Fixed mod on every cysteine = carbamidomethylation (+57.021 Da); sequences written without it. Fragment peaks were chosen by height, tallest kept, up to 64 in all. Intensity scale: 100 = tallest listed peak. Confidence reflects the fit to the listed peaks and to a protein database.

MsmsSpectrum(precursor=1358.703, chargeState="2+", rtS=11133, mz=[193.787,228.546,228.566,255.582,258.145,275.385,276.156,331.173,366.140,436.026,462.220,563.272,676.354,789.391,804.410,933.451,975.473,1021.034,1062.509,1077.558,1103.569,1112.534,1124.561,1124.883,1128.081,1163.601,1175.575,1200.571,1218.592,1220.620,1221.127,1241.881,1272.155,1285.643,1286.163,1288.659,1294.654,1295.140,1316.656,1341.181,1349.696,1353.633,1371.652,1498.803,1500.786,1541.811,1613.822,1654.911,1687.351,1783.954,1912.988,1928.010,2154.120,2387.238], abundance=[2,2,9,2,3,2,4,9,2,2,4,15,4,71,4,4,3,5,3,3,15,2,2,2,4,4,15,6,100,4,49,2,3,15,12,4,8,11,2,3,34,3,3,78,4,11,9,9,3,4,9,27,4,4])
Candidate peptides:
1. SSRPVFDWKDPLILEEQLTADEK | 99%
Modifications: none
Monoisotopic mass: 2715.3756 Da
Source protein: Glutaryl-CoA dehydrogenase, mitochondrial (Gcdh, Q60759)
Order not shown by the fragments: S1-R3, P4-D7, P11-L12
Peaks accounted for:
ion	m/z
b10	1218.592
y13	1498.803
b7	789.391
b21²⁺	1221.127
precursor-H2O²⁺	1349.696
y16	1928.010
b22²⁺	1285.643
b9	1103.569
y10	1175.575
y5	563.272
b13	1541.811
b14	1654.911
y14	1613.822
b3	331.173
b16	1912.988
b10-H2O	1200.571
b17²⁺	1021.034
y7	804.410
b18	2154.120
b15	1783.954
y4	462.220
y8	933.451
y11	1288.659
y2	276.156
b20²⁺	1163.601
b19²⁺	1128.081
y6	676.354
b18²⁺	1077.558
b8	975.473
y9	1062.509
y2-H2O	258.145

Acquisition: The biological material was derived from Mus musculus. The sample: material: primary hepatocytes; genotype: liver-specific Cluh knockout. Proteins were cut into peptides with trypsin. Recorded with HCD fragmentation (instrument: Q Exactive).